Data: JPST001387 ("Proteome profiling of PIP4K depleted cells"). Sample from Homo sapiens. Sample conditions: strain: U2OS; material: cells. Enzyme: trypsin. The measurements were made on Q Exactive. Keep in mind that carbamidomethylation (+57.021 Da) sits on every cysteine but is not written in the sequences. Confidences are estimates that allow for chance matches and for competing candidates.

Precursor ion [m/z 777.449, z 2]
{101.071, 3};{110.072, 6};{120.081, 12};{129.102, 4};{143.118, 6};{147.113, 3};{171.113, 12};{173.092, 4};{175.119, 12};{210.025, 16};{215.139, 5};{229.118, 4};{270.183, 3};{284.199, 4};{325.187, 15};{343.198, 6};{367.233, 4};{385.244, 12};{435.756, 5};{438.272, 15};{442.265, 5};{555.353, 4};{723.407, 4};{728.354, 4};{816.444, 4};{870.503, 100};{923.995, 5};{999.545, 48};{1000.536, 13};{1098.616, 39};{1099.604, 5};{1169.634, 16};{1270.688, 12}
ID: GIITAVEPSTPTVLR
Confidence: 99%
Theoretical neutral mass: 1552.8825 Da
Intensity explained: 70%
Bond coverage: 7 of 14
Order taken from the database: G1-I2, P8-L14
Peak assignments: y1 175.119, y8 870.503, y8^2 435.756, y9 999.545, y10 1098.616, y12 1270.688, b2 171.113, b3 284.199, b4 385.244, b6 555.353, b4-H2O 367.233, b5-H2O 438.272, a2 143.118, internal TA 173.092, internal IT 215.139, internal VE 229.118